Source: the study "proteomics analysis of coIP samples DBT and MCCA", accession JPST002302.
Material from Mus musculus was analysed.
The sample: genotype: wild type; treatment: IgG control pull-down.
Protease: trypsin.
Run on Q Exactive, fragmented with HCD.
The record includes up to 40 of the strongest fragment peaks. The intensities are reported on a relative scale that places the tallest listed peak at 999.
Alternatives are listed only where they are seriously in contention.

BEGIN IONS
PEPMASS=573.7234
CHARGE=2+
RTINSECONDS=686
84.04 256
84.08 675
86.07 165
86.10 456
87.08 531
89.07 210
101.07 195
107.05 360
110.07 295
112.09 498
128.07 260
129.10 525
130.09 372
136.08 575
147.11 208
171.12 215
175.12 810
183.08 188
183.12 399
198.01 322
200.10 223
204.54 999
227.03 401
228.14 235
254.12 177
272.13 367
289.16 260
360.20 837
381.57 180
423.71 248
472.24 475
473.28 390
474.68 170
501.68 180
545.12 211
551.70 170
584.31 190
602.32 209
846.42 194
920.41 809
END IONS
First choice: AQYEEIANR and an iron(III) ion in place of three protons (+52.911 Da), position not fixed by the fragments
ID confidence: 90%
Protein's organism: Homo sapiens
Marked peaks: y3+ = 360.20; y1+ = 175.12; immonium Y = 136.08; immonium R-NH3 = 112.09; immonium L/I = 86.10; y4+ = 473.28; y2-NH3+ = 272.13; y2+ = 289.16; immonium E-H2O = 84.04; b2+ = 200.10; b4+ = 545.12; y5+ = 602.32; immonium Q = 101.07; y5-H2O+ = 584.31; b2-NH3+ = 183.08